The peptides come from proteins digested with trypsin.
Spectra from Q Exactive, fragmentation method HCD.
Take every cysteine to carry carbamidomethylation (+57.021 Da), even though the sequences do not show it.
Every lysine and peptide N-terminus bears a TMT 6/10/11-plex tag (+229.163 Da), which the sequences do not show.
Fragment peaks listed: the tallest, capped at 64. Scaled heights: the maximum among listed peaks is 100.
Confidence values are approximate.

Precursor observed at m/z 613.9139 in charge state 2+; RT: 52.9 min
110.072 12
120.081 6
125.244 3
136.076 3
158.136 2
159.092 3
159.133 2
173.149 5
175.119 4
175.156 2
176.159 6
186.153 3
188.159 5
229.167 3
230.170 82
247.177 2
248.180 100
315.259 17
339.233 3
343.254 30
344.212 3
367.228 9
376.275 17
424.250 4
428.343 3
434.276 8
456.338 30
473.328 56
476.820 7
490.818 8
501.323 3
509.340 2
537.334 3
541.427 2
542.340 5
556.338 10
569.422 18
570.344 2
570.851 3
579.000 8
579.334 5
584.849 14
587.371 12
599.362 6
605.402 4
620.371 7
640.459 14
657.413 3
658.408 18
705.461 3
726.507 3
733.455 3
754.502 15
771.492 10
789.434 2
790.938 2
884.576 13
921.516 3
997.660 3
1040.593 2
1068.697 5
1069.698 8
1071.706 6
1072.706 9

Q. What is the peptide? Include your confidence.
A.
  ILIANPK: very high

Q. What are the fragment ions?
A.
| m/z | ion |
|---|---|
| 230.170 | tag ion |
| 315.259 | a1 |
| 343.254 | b1 |
| 376.275 | y1 |
| 428.343 | a2 |
| 434.276 | y6-NH3^2+ |
| 456.338 | b2 |
| 473.328 | y2 |
| 541.427 | a3 |
| 569.422 | b3 |
| 570.344 | y3-NH3 |
| 587.371 | y3 |
| 605.402 | p-NH3^2+ |
| 640.459 | b4 |
| 658.408 | y4 |
| 726.507 | a5 |
| 754.502 | b5 |
| 771.492 | y5 |
| 884.576 | y6 |

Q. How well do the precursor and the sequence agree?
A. From the calculated m/z, 613.9155, an error of -2.6 ppm follows.

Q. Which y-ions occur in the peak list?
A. y1, y2, y3, y4, y5 and y6.